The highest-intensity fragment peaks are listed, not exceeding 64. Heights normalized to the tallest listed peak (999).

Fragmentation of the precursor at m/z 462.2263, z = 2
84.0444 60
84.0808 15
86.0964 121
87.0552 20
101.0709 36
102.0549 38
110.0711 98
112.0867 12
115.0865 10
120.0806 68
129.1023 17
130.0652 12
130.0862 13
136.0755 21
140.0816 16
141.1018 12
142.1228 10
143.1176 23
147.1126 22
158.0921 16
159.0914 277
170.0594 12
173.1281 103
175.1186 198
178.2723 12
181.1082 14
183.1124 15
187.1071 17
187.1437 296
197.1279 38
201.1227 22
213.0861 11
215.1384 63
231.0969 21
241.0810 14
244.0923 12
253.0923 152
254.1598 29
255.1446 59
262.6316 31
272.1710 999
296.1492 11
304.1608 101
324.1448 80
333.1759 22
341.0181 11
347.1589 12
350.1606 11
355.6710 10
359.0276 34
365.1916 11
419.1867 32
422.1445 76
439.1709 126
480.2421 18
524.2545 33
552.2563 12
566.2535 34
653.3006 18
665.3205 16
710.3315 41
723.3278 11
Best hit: SLNEFGEK
Posterior probability: 0.45
Competing matches: something else - 0.55
Observed mass: 922.438 Da
Peak annotations: 84.0444 [immonium E-H2O], 84.0808 [immonium K-NH3], 86.0964 [immonium L/I], 87.0552 [immonium N], 102.0549 [immonium E], 120.0806 [immonium F], 129.1023 [y1-H2O+], 130.0862 [y1-NH3+], 147.1126 [y1+], 173.1281 [a2+], 183.1124 [b2-H2O+], 201.1227 [b2+], 333.1759 [y3+], 480.2421 [y4+], 723.3278 [y6+]

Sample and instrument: Organism(s): Homo sapiens. The study asks how leader and follower cell subpopulations, isolated from a collectively invading cancer cell population by image-guided selection (SaGA), communicate during cooperative invasion. Conditioned media from the two subpopulations were compared by label-free proteomics to define differences in their secreted proteins. Conditions of this sample: material: conditioned medium; strain: leader subpopulation. Digestion enzyme: trypsin. Fragmentation: HCD; instrument: Thermo Orbitrap Fusion Lumos Tribrid.